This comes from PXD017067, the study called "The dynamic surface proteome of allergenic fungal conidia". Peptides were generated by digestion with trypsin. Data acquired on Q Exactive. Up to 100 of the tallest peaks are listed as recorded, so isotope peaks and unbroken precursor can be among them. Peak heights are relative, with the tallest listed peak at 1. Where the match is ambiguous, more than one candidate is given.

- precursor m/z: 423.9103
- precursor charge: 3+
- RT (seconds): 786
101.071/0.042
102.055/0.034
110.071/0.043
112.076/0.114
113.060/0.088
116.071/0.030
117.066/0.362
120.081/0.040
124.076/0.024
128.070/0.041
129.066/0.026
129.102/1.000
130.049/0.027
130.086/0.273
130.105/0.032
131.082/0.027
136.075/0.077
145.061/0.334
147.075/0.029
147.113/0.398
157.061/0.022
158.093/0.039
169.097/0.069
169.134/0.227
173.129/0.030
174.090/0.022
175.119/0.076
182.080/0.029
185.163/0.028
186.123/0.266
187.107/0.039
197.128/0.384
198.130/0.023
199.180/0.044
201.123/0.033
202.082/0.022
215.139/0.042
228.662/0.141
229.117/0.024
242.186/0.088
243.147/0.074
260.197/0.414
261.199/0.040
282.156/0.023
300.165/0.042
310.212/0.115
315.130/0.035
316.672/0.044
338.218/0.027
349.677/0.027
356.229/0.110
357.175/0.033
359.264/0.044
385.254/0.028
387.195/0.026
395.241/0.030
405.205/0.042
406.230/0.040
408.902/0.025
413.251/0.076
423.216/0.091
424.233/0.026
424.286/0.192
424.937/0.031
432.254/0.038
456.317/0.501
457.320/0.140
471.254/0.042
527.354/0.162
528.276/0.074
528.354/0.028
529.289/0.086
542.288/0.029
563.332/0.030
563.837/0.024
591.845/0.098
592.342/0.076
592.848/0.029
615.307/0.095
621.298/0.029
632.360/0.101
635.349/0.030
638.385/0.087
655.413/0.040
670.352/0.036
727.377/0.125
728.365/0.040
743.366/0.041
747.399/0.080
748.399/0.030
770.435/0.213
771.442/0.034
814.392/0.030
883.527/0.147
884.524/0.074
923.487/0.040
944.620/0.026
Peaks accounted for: immonium Q at 101.07 | a2+ at 117.07 | y1-H2O+ at 129.10 | y1-NH3+ at 130.09 | y1-H2O+ iso1 at 130.11 | b2+ at 145.06 | y1+ at 147.11 | internal-AP at 169.10 | internal-PV-CO at 169.13 | a3+ at 174.09 | internal-GK at 186.12 | internal-PV at 197.13 | internal-PV iso1 at 198.13 | internal-ID-CO at 201.12 | b3+ at 202.08 | y4++ at 228.66 | internal-ID at 229.12 | y2-H2O+ at 242.19 | internal-GGK at 243.15 | y2+ at 260.20 | y2+ iso1 at 261.20 | internal-GGGK at 300.17 | internal-PVL at 310.21 | internal-DQA at 315.13 | internal-GGKI at 356.23 | internal-IDQ at 357.18 | y3+ at 359.26 | b5+ at 387.20 | y4+ at 456.32 | y4+ iso1 at 457.32 | y5+ at 527.35 | y5+ iso1 at 528.35 | y11++ at 563.33 | y11++ iso1 at 563.84 | y12++ at 591.85 | y12++ iso1 at 592.34 | y12++ iso2 at 592.85 | b7+ at 615.31 | y6-NH3+ at 638.39 | y6+ at 655.41 | b8+ at 743.37 | y7+ at 770.44 | y7+ iso1 at 771.44 | y8+ at 883.53 | y8+ iso1 at 884.52
Sequence: SGGGKIDQAPVLK
Posterior probability: 99%
Next best: none
Calculated monoisotopic mass: 1268.7089 Da
Share of listed intensity explained: 72%
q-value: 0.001
From protein: Superoxide dismutase [Mn], mitochondrial (sodB, Q92450)
Location: 89-101
Precursor neutral mass: 1268.709 Da